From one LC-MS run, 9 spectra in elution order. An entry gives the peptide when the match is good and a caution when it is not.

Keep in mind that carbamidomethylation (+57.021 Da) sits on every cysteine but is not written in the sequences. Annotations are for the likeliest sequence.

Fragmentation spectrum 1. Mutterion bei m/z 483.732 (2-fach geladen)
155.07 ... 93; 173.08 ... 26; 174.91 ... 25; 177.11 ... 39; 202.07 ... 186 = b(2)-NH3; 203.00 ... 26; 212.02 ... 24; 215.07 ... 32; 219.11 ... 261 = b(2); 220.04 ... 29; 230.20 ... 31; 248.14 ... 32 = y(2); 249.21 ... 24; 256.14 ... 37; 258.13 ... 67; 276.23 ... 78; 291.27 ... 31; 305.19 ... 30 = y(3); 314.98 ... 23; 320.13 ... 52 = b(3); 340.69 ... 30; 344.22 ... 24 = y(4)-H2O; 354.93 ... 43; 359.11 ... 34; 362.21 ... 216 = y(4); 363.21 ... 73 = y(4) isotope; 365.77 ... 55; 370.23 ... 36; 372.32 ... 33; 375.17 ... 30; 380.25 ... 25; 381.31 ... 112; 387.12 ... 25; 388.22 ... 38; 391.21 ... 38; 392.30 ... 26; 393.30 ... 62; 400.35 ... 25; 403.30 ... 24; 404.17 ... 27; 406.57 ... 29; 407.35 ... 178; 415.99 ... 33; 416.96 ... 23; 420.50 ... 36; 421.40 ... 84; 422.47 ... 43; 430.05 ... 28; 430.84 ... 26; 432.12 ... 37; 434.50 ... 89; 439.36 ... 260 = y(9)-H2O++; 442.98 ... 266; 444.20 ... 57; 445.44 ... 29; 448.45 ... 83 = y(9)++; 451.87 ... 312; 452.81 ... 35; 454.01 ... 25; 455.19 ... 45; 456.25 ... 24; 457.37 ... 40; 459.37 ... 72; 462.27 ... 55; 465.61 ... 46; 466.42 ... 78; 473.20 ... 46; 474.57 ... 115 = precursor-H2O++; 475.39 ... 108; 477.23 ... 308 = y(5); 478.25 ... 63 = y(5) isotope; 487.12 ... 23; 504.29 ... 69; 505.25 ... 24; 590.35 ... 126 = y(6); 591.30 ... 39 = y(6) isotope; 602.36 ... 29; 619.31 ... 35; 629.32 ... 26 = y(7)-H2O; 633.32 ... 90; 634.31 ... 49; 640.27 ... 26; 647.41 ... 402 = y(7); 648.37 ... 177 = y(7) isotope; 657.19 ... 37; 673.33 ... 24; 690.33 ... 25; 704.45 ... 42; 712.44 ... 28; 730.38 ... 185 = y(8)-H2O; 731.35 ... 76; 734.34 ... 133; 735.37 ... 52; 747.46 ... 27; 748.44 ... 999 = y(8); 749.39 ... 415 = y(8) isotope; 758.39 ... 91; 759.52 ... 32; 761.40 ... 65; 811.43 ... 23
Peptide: AM[+15.9949]TGIN[+0.9840]GGTK (99%)
Matched intensity: 50%
Order taken from the database: T9-K10

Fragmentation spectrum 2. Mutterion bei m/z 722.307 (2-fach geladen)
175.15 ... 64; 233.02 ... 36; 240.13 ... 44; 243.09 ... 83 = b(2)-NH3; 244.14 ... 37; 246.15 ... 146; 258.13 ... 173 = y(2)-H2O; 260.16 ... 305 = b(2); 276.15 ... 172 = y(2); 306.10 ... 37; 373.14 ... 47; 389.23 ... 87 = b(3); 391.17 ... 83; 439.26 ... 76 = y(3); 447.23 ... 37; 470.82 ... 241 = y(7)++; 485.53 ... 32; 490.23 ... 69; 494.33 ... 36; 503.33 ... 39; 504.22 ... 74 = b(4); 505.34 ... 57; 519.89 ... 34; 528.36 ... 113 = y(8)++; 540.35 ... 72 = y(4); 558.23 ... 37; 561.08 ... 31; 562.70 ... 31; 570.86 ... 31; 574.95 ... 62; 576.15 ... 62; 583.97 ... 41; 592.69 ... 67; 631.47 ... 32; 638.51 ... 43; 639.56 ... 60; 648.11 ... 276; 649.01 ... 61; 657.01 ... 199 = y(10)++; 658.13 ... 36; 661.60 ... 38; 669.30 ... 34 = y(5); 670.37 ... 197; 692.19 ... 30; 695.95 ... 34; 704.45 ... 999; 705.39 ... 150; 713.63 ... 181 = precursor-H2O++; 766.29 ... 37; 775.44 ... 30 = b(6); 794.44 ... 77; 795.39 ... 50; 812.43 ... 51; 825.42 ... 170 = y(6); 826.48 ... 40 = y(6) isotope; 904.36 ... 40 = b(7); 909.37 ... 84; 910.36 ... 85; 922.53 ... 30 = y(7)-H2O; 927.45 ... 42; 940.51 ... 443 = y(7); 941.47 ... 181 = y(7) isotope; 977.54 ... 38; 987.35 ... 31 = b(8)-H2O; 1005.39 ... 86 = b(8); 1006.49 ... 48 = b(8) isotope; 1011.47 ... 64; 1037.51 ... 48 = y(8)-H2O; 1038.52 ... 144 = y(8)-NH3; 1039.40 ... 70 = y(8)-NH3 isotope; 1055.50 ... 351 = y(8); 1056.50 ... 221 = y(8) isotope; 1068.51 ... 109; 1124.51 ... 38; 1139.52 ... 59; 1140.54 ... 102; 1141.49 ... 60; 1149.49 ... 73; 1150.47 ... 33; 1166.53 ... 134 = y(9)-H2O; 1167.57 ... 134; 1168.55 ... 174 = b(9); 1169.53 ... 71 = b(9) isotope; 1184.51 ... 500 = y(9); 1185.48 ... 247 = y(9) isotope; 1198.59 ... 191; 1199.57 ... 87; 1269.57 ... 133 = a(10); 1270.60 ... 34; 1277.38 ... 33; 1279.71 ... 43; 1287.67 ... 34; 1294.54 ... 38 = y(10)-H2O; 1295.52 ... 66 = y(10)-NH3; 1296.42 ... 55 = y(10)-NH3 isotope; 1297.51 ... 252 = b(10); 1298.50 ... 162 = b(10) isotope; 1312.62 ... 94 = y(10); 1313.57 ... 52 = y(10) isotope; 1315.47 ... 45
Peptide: MQEN[+0.9840]DRETYEK (99%)
Matched intensity: 55%
Order taken from the database: none

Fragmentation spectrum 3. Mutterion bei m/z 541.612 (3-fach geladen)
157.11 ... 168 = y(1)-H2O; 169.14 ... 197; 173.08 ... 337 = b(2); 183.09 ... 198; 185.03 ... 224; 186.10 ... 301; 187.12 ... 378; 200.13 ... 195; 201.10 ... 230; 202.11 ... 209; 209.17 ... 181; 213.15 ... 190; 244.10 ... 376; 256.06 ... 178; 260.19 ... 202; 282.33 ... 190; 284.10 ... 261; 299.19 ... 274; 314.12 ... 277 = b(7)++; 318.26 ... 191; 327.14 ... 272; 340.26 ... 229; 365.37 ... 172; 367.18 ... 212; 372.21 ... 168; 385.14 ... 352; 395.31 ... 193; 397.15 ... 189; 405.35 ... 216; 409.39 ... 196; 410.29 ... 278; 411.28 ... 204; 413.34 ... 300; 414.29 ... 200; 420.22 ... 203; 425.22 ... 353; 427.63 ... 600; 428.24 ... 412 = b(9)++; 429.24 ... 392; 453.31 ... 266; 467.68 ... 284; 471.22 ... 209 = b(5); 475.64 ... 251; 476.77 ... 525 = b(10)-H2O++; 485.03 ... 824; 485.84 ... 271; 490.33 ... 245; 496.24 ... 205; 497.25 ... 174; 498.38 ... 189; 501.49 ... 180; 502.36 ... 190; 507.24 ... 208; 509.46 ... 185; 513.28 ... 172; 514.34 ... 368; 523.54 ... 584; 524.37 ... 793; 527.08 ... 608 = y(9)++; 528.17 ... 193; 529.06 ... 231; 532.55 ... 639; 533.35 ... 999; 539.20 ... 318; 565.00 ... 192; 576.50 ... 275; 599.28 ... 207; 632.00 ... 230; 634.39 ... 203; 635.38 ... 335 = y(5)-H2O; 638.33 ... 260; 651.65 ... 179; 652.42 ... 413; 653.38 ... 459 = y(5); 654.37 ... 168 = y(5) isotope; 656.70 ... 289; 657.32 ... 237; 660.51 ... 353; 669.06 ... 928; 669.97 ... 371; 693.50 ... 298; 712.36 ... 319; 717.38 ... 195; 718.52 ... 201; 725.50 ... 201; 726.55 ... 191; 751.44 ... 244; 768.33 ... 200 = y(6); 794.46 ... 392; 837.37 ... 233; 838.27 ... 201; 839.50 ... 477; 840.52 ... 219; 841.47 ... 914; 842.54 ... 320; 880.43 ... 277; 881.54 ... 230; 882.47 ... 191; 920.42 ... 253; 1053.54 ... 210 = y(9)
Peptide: ATIGQVGN[+0.9840]LDHQNVR (90%)
Matched intensity: 13%
Order taken from the database: A1-T2, I3-Q5, N8-L9, H11-R15

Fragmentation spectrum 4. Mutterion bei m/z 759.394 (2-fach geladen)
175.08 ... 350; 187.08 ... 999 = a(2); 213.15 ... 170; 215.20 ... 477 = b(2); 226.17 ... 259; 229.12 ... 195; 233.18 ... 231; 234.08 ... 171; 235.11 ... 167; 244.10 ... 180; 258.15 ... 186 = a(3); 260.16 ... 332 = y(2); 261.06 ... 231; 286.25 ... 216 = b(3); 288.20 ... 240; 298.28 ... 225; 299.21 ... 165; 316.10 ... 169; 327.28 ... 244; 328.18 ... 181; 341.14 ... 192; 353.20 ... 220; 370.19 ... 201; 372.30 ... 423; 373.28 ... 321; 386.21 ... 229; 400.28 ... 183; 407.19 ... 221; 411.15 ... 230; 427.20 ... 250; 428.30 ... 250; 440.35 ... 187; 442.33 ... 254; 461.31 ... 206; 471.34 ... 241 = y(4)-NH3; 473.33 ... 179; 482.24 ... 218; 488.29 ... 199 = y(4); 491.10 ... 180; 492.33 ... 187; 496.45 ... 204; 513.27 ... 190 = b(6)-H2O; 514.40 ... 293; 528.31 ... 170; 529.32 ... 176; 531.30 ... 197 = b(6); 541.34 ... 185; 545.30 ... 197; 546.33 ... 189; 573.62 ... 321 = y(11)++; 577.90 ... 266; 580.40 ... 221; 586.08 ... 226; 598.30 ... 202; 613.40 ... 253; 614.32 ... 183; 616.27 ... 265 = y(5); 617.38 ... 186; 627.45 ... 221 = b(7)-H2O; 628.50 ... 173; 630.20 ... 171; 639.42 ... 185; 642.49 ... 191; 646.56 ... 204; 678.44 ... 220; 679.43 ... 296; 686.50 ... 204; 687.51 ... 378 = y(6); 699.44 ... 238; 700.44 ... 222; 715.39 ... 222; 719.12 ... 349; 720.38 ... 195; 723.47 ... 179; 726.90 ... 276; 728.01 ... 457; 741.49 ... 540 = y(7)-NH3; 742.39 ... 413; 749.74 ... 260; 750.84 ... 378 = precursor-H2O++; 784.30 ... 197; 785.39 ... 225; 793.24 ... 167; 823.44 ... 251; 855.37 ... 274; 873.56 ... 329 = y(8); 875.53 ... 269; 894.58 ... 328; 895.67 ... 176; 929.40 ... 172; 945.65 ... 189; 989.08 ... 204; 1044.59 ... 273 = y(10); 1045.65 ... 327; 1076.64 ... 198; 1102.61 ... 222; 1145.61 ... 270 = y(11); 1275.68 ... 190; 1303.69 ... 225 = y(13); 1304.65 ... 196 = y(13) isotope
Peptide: TIASTGNN[+0.9840]AAQLDIK (70%); else TIASTGN[+0.9840]NAAQLDIK (25%)
Localization is not certain.

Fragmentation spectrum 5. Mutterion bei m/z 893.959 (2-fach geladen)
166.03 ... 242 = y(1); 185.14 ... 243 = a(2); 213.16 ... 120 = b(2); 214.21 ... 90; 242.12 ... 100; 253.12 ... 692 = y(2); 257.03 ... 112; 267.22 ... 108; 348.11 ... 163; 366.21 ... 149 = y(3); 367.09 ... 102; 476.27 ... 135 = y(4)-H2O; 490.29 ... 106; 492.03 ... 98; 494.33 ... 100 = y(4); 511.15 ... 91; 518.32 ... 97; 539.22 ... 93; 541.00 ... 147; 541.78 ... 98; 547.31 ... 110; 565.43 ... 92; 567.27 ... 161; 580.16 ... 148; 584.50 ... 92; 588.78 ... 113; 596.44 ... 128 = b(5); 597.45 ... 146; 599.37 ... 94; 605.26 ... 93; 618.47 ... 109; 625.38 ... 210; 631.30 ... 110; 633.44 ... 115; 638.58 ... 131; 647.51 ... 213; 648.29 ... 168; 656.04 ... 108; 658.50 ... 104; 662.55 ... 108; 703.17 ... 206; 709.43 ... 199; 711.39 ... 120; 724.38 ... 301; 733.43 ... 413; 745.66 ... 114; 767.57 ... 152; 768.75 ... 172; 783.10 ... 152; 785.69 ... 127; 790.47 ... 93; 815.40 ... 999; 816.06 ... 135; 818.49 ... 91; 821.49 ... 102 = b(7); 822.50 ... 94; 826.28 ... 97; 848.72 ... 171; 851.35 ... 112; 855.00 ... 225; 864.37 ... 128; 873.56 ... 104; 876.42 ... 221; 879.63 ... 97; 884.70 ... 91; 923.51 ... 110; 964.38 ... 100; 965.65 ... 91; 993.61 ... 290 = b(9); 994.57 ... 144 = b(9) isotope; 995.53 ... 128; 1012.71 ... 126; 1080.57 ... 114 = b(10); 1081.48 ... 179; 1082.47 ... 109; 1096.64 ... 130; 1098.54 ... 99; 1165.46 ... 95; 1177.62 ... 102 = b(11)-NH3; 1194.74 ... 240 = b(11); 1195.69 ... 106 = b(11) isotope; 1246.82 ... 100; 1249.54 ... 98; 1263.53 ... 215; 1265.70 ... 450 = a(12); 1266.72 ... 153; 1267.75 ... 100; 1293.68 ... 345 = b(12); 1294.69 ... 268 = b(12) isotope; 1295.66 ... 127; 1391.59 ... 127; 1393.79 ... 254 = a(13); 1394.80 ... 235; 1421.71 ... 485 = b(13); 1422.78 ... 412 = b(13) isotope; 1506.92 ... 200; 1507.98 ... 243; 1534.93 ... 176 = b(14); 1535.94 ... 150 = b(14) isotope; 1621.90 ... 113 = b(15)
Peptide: LVLNRPQGDSNVQLSM[+15.9949] (99%)
Matched intensity: 33%
Order taken from the database: L1-V2, L3-R5, P6-Q7, G8-D9

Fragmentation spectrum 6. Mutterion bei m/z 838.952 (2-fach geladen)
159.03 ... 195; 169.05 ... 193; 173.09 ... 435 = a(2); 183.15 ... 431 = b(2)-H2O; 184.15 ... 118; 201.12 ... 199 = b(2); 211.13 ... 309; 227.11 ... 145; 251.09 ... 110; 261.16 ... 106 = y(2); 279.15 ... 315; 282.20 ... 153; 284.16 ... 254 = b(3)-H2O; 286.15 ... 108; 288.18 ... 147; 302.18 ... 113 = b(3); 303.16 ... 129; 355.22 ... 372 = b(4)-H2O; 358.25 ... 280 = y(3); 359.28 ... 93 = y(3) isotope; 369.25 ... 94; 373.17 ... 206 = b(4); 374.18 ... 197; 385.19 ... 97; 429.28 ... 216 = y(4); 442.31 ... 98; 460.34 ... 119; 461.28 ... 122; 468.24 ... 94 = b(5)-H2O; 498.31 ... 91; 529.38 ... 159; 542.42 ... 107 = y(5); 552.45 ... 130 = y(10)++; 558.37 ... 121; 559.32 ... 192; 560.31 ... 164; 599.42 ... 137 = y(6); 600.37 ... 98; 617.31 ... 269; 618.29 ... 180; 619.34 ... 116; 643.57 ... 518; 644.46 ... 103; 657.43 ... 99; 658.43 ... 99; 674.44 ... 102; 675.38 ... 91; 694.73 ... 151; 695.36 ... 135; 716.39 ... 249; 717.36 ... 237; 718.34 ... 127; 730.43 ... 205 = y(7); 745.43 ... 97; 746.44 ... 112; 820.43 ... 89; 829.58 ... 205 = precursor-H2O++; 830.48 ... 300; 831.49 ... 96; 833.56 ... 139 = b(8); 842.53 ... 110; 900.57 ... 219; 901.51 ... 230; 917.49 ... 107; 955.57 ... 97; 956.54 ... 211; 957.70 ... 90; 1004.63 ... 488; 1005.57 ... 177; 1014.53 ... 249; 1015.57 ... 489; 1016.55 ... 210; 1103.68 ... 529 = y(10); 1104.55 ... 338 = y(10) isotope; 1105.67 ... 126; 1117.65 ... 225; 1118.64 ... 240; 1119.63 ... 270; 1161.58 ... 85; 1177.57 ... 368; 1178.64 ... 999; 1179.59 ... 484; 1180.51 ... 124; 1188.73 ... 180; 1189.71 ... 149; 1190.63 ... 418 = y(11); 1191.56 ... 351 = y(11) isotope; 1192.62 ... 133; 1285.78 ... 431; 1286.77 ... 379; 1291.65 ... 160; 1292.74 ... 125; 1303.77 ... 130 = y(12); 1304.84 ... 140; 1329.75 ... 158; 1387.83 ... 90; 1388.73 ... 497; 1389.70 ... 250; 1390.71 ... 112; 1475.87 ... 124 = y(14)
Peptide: TVTALSPYIMGLAPNK with an M+1 precursor (90%)
Matched intensity: 27%
Order taken from the database: T1-V2, P7-Y8, N15-K16

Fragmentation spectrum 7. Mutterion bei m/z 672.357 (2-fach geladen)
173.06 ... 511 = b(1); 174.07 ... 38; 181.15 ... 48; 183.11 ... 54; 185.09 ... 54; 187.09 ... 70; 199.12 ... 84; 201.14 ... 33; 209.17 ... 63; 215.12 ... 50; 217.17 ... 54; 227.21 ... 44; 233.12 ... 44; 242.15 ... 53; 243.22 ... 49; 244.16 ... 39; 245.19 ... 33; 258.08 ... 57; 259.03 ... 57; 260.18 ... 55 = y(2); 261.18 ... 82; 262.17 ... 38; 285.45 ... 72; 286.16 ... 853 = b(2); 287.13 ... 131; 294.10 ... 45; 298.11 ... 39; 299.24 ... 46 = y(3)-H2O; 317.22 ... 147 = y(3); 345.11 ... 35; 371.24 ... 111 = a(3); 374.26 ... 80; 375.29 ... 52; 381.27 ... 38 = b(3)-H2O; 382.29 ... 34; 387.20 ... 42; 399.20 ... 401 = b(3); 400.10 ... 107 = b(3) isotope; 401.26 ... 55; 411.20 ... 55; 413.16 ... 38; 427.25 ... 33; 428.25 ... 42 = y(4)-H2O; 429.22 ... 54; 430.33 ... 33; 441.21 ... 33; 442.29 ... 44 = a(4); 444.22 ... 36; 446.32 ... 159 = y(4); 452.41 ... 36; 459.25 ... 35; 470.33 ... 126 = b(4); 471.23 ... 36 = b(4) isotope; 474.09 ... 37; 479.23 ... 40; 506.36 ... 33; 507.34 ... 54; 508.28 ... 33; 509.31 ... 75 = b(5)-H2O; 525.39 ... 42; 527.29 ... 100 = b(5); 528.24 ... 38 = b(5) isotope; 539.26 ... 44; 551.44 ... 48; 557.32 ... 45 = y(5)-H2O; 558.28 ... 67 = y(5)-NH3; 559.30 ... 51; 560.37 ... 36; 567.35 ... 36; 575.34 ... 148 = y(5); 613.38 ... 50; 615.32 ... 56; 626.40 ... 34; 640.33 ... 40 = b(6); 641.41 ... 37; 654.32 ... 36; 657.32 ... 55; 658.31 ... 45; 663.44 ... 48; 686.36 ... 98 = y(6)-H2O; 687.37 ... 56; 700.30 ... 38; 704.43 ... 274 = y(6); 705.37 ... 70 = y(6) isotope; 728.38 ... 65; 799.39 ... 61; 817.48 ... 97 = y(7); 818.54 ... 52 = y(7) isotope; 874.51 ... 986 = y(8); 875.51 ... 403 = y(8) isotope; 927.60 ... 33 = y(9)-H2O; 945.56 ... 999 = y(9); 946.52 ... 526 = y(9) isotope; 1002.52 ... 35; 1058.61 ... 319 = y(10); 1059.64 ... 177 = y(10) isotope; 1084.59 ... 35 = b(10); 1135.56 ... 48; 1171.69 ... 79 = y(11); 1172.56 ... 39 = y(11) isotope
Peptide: [+43.0058]-EIIAGIEEEGLK (90%)
Matched intensity: 70%
Order taken from the database: L11-K12

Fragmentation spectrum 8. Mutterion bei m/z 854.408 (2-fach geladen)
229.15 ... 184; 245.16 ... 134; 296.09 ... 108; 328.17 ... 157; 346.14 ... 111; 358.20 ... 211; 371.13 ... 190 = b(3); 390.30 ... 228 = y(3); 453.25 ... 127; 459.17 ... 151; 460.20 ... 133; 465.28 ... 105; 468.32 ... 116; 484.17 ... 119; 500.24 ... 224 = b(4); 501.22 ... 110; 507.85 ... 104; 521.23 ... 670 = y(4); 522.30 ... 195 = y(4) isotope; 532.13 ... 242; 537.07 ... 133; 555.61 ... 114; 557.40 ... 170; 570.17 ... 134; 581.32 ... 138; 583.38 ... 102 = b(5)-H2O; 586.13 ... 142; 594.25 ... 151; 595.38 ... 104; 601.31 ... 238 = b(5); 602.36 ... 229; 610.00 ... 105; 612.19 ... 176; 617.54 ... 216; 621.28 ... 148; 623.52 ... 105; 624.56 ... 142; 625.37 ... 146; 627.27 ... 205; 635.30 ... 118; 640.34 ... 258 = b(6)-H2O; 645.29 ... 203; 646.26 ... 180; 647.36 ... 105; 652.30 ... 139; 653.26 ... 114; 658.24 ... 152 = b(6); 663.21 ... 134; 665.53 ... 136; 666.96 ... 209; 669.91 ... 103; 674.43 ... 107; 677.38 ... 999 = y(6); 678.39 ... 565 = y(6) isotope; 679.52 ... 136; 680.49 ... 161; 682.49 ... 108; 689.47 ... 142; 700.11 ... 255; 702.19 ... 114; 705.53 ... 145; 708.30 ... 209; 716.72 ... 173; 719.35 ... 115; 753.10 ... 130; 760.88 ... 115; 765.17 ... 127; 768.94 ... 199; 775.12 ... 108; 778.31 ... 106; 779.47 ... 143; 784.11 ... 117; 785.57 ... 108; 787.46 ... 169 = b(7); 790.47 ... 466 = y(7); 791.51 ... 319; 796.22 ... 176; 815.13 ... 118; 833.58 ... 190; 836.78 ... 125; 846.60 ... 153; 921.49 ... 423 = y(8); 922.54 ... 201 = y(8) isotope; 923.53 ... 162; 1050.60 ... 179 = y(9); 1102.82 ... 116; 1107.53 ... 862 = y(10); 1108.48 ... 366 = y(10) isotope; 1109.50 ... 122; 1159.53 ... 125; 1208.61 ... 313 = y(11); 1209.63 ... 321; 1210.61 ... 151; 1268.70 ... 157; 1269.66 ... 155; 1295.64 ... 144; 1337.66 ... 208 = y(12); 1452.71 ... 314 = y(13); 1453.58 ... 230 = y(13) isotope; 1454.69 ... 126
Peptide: [+43.0058]-VIDETGEMLGVMNTR (90%)
Matched intensity: 39%
Order taken from the database: V1-I2, G10-V11, N13-R15

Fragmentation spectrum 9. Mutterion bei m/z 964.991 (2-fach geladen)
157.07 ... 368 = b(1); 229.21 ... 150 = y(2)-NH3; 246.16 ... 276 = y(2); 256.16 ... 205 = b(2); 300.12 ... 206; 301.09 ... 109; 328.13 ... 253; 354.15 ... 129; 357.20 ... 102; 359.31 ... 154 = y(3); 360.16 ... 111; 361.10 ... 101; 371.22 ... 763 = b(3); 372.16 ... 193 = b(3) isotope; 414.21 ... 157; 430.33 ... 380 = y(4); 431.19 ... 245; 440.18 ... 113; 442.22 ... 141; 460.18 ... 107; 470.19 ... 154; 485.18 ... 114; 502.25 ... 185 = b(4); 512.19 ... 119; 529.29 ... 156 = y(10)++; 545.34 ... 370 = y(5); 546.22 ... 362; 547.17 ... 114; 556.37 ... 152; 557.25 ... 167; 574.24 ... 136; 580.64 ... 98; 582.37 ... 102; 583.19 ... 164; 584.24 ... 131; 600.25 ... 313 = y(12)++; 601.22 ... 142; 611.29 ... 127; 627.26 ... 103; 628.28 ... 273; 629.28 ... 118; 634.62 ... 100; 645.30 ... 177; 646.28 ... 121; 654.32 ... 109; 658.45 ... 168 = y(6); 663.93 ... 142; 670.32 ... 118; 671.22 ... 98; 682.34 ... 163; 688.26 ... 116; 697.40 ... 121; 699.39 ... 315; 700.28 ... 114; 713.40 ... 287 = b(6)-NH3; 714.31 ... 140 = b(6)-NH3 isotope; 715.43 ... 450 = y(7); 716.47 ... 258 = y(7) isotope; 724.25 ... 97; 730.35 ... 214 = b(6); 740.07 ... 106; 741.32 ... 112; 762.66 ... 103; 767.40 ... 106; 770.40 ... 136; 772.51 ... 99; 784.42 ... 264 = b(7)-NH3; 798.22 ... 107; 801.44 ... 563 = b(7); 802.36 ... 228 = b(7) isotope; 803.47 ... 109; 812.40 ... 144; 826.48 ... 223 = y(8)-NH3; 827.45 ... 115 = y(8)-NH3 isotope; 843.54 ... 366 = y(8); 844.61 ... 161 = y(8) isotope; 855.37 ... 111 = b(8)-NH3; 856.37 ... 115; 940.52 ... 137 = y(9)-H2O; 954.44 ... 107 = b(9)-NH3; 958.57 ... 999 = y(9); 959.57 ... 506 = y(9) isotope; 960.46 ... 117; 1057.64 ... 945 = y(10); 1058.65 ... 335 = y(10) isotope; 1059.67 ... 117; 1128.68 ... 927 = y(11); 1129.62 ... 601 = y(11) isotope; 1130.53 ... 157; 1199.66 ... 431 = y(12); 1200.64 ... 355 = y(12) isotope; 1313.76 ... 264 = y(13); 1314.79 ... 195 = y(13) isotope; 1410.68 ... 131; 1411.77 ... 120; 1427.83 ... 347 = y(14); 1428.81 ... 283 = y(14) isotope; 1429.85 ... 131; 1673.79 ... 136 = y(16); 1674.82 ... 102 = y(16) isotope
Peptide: [+43.0058]-IVDMNNAAVDQGIDALVK (60%); else other (40%)

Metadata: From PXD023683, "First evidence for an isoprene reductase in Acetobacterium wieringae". The sample: organism: enrichment culture (Acetobacterium wieringae and Comamonas sp.); material: cells; medium: H2/bicarbonate minimal medium; treatment: isoprene; time: 10 days. The digesting enzyme was trypsin. These are HCD spectra acquired on Orbitrap Fusion Lumos. Fragments were measured at unit resolution, so match them within 0.5 m/z.